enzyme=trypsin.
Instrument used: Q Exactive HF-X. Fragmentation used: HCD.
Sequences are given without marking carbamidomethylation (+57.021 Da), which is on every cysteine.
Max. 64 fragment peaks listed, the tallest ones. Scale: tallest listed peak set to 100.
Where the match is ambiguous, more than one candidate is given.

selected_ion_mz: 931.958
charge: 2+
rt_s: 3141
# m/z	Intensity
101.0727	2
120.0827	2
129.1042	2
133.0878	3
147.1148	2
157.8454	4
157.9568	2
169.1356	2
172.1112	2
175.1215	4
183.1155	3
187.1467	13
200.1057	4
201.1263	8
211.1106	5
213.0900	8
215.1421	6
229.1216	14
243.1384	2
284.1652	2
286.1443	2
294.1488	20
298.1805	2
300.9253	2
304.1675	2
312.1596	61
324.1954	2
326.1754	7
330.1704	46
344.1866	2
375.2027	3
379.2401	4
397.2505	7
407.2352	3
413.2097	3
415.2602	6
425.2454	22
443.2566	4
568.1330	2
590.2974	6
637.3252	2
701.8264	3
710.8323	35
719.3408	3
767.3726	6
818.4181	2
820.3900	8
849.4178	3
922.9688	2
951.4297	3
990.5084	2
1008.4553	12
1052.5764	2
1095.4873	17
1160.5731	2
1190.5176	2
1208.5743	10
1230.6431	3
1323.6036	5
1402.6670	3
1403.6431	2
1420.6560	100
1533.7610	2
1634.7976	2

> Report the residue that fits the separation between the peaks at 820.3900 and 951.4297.
They sit 131.0397 apart, and that matches methionine (M) (residue mass 131.0405).

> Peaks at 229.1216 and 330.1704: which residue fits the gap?
The difference is 101.0488, which corresponds to threonine (T), residue mass 101.0477.

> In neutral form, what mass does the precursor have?
It is 1861.901 Da, since (m/z − 1.00728) × 2 gives that value.

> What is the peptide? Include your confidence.
EVTIPDLSGMTESQAER (prob. 99%)

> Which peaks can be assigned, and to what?
101.0727 → immonium Q
172.1112 → QA-CO internal
175.1215 → y1
187.1467 → TI-CO internal
200.1057 → QA internal
201.1263 → a2
211.1106 → b2-H2O
213.0900 → PD internal
215.1421 → TI internal
229.1216 → b2
304.1675 → y2
312.1596 → b3-H2O
326.1754 → IPD internal
330.1704 → b3
375.2027 → y3
413.2097 → PDLS internal
415.2602 → a4
425.2454 → b4-H2O
443.2566 → b4
590.2974 → y5
637.3252 → b6-H2O
701.8264 → y13-H2O++
710.8323 → y13++
719.3408 → y6
767.3726 → y14++
820.3900 → y7
951.4297 → y8
1008.4553 → y9
1095.4873 → y10
1208.5743 → y11
1323.6036 → y12
1420.6560 → y13
1634.7976 → y15